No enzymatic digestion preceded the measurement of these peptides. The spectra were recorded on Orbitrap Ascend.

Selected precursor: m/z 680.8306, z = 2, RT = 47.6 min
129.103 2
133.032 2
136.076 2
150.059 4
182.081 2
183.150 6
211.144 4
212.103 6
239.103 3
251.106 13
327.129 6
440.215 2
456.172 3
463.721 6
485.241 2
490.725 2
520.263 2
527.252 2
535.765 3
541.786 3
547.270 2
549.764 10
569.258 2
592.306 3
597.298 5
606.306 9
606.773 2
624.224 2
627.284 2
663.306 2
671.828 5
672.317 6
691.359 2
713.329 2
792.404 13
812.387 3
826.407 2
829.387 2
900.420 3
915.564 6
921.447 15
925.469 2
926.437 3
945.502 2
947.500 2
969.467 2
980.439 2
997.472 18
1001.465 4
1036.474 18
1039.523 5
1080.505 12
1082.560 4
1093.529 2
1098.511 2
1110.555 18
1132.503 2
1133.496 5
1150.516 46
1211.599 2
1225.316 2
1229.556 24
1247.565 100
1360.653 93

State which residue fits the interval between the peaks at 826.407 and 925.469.
Between the peaks lies a gap of 99.062, matching valine (V), for which the residue mass is 99.068.

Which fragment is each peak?
150.06 (y1) | 251.11 (y2) | 691.36 (y6) | 792.40 (y7) | 921.45 (y8) | 1036.47 (y9) | 1150.52 (y10) | 1247.57 (y11) | 211.14 (b2) | 440.22 (b4) | 569.26 (b5) | 826.41 (b7) | 925.47 (b8) | 1039.52 (b9) | 520.26 (b9(2+)) | 1110.56 (b10) | 1211.60 (b11) | 606.31 (b11(2+)) | 1132.50 (y10-18) | 1133.50 (y10-17) | 1229.56 (y11-18) | 1093.53 (b10-17) | 547.27 (b10-17(2+)) | 597.30 (b11-18(2+)) | 183.15 (a2) | 1082.56 (a10) | 671.83 (prec-18(2+)) | 672.32 (prec-17(2+)) | 1360.65 (prec) | 212.10 (int PN) | 327.13 (int PND) | 456.17 (int PNDE)

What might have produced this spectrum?
LPNDETRVNATM
Certainty: 99%
Next best: none

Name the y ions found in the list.
y1, y2, y6, y7, y8, y9, y10 and y11.

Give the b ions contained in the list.
b2, b4, b5, b7, b8, b9, b10 and b11.

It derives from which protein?
Ubiquitin conjugation factor E4 B (UBE4B, O95155), residues 720 to 731.